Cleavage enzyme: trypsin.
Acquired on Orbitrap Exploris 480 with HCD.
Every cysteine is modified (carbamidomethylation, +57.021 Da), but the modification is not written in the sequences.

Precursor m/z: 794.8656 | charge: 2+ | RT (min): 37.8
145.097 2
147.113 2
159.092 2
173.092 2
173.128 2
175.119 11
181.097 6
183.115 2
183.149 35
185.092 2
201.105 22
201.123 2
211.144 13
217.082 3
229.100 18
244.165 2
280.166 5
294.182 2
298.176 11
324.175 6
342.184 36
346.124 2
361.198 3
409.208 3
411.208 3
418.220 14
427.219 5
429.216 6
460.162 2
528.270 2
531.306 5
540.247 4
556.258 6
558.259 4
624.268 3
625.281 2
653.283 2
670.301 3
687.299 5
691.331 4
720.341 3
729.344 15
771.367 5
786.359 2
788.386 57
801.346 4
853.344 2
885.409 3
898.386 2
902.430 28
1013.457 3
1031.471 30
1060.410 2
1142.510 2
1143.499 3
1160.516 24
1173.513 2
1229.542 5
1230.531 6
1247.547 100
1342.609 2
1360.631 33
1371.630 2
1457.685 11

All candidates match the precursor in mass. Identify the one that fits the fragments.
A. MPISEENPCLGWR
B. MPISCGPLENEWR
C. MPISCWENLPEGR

It's A: MPISEENPCLGWR.

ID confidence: 0.99
Assigned peaks: immonium W at 159.09, int(IS-CO) at 173.13, y1 at 175.12, int(PI-CO) at 183.15, a2 at 201.11, int(IS) at 201.12, int(PI) at 211.14, int(SE) at 217.08, b2 at 229.10, int(PIS-H2O) at 280.17, int(PIS) at 298.18, b3-H2O at 324.18, b3 at 342.18, int(SEE) at 346.12, y2 at 361.20, b4-H2O at 411.21, y3 at 418.22, int(PISE) at 427.22, b4 at 429.22, y4 at 531.31, b5-H2O at 540.25, int(PISEE) at 556.26, b5 at 558.26, int(PISEEN) at 670.30, b6 at 687.30, y5 at 691.33, y12-H2O²⁺ at 720.34, y12²⁺ at 729.34, y6-NH3 at 771.37, p-NH3²⁺ at 786.36, y6 at 788.39, b7 at 801.35, y7-NH3 at 885.41, y7 at 902.43, y8-H2O at 1013.46, y8 at 1031.47, y9-H2O at 1142.51, y9 at 1160.52, y10-H2O at 1229.54, y10 at 1247.55, y11-H2O at 1342.61, y11 at 1360.63, y12 at 1457.69